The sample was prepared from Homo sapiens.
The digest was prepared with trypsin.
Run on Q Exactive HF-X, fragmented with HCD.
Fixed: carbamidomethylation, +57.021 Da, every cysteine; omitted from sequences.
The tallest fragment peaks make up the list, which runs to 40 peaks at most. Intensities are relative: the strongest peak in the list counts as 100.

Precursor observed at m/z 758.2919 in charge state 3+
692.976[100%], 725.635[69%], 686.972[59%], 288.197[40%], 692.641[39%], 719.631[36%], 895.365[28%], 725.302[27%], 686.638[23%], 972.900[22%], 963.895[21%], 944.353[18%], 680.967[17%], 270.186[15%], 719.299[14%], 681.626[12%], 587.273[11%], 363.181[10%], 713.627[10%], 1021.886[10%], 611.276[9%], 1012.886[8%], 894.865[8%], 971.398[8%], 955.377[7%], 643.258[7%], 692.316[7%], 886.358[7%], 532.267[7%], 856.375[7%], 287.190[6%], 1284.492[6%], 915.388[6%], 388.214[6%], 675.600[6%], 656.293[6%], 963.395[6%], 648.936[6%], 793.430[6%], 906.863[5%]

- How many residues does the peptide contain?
  It contains 18 residues.

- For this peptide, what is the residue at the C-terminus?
  Lysine [K].

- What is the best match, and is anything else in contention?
  K(+4.03)DDSHS(+79.97)AEDS(+79.97)EDEK(+4.03)EDHK(+4.03) [0.90]; alternatively K(+4.03)DDS(+79.97)HSAEDS(+79.97)EDEK(+4.03)EDHK(+4.03) [0.10]
The peaks do not settle the modification site.

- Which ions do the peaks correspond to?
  [(725.635, "precursor-H3PO4^3"), (288.197, "y2"), (944.353, "b16-H3PO4^2"), (270.186, "y2-H2O"), (587.273, "b5"), (363.181, "b3"), (1021.886, "y17-H3PO4^2"), (611.276, "y10-H3PO4^2"), (1012.886, "b17-H3PO4^2"), (971.398, "b9-H3PO4"), (532.267, "y4"), (856.375, "b8-H3PO4"), (388.214, "y6-H2O^2"), (656.293, "b6-H3PO4"), (793.430, "y6"), (906.863, "y15-H3PO4^2")]

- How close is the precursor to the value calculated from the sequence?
  Calculated m/z 758.2938 implies an error of -2.5 ppm.